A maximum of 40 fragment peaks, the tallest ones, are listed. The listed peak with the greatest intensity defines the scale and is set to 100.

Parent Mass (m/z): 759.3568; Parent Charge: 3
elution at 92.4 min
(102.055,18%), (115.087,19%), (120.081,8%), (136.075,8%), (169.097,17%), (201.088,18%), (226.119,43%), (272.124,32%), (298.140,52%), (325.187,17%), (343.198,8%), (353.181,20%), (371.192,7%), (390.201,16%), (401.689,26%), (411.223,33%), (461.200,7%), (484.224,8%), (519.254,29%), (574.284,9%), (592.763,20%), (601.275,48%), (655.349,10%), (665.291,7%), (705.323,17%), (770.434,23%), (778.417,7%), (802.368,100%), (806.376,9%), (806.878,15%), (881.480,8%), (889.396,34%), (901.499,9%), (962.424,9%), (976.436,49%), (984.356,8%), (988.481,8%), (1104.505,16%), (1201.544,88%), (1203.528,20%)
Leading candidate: EAAVMYPAELPQSSPADSEQR
Estimated confidence: almost certain, 99%
PTMs: none; Chemical formula: C96H150N26O36S; Monoisotopic mass: 2275.0427 Da; Precursor mass error: +2.6 ppm; Protein match: Protein Shroom1 (SHROOM1, Q2M3G4); Observed mass: 2275.049 Da; Residues whose order the peaks leave open: E1-A2, M5-Y6, P7-E9, A16-D17, S18-R21
Ion assignments: y4 at 519.25, y6 at 705.32, y7 at 802.37, y7++ at 401.69, y8 at 889.40, y9 at 976.44, y10 at 1104.51, y11 at 1201.54, y11++ at 601.28, y15++ at 806.38, b2 at 201.09, b3 at 272.12, b4 at 371.19, b6 at 665.29, b9 at 962.42, y11-NH3++ at 592.76, b4-H2O at 353.18, b5-H2O at 484.22, a1 at 102.06, a4 at 343.20, PA internal at 169.10, PQ internal at 226.12, PAE internal at 298.14, PAEL internal at 411.22, YPAE internal at 461.20, Y immonium at 136.08, y15++ 13C at 806.88

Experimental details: The sample derives from Homo sapiens. The sample: method: Q Exactive, LC-MS/MS. The protease here was trypsin. These are HCD spectra.